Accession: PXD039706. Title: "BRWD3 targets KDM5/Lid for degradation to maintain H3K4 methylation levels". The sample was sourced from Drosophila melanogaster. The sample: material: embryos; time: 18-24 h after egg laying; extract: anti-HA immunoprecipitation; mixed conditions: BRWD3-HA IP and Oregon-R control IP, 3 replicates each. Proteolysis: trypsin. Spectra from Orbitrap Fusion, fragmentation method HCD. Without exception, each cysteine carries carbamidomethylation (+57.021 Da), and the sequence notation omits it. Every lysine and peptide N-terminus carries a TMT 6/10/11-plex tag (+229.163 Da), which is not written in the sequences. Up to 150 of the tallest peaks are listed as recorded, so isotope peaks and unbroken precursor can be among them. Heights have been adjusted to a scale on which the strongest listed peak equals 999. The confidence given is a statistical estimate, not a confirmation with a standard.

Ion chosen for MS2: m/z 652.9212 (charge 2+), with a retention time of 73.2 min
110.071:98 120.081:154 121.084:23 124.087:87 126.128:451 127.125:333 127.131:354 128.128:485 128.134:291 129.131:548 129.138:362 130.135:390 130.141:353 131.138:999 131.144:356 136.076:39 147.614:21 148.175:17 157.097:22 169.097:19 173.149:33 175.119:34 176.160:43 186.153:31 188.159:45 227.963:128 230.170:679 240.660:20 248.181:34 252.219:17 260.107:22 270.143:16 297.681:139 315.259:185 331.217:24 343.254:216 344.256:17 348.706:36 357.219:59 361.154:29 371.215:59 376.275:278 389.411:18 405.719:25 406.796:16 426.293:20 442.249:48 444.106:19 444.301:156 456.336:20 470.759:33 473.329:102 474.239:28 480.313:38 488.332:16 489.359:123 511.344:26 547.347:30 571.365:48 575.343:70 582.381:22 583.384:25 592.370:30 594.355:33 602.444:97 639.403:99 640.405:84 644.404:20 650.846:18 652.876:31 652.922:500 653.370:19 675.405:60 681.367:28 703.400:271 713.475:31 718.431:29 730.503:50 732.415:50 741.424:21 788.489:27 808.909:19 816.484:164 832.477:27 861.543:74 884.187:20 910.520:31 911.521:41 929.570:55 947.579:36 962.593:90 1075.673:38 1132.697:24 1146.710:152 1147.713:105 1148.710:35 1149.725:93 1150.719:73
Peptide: LTMQLIK (prob. 0.99)
Formula: C54[13C]8H111N11[15N]2O14S; Calculated mass: 1303.8303 Da; Precursor mass error: -1.9 ppm; Cleavages seen: 6 of 6; Measured neutral mass: 1303.828 Da; Order not shown by the fragments: none
Peak labels: 376.28 y1, 489.36 y2, 602.44 y3, 730.50 y4, 861.54 y5, 962.59 y6, 343.25 b1, 444.30 b2, 575.34 b3, 703.40 b4, 816.48 b5, 929.57 b6, 713.48 y4-NH3, 426.29 b2-H2O, 315.26 a1, 547.35 a3, 675.41 a4, 788.49 a5, 644.40 precursor-NH3(2+), 652.92 precursor(2+), 361.15 internal-TMQ, 474.24 internal-TMQL, 230.17 tag ion, 126.13 reporter ion, 127.13 reporter ion, 127.13 reporter ion, 128.13 reporter ion, 128.13 reporter ion, 129.13 reporter ion, 129.14 reporter ion, 130.14 reporter ion, 130.14 reporter ion, 131.14 reporter ion, 131.14 reporter ion, 344.26 b1+i